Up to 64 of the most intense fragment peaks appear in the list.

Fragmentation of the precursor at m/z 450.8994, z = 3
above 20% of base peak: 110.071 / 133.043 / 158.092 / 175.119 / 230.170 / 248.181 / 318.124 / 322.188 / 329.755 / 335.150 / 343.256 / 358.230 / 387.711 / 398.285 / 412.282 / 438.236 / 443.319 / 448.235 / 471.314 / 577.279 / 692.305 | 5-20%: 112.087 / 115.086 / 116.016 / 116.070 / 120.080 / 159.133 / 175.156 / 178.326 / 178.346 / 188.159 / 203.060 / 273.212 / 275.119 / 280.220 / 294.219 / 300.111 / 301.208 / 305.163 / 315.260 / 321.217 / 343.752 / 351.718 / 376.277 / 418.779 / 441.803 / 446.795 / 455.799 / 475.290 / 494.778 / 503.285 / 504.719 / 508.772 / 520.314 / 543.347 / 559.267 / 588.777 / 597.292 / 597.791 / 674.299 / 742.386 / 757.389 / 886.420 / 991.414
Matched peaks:
whole tag: 230.170
y(1): 175.119
immonium C(cam): 133.043
b(4)^2: 387.711
b(1): 343.256
y(4): 577.279
y(2): 335.150
y(3): 448.235
y(5): 692.305
y(2)-NH3: 318.124
y(1)-NH3: 158.092
b(4)-NH3: 757.389
y(7)-NH3: 991.414
immonium R-NH3: 112.087
a(1): 315.260
b(2): 503.285
y(4)-H2O: 559.267
a(2): 475.290
b(6)^2: 508.772
y(5)-H2O: 674.299
y(7)^2: 504.719
b(5)-NH3: 886.420
Candidate: (+229.16)-LC(+57.02)RDELC(+57.02)R [confident, 99%]
Chemical formula: C51[13C]4H96N17[15N]O17S2
Calculated monoisotopic mass: 1349.6747 Da
Matched intensity: 40%
Bonds covered: 7 of 7
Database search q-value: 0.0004
Protein match: Complement C3 (C3, P01024)
Protein's organism: Homo sapiens
Stretches of unproven order: none

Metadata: Species: Homo sapiens. Sample conditions: material: lower extremity artery. The digest was prepared with trypsin. Tandem mass spectra were obtained on TripleTOF 5600 by means of HCD fragmentation.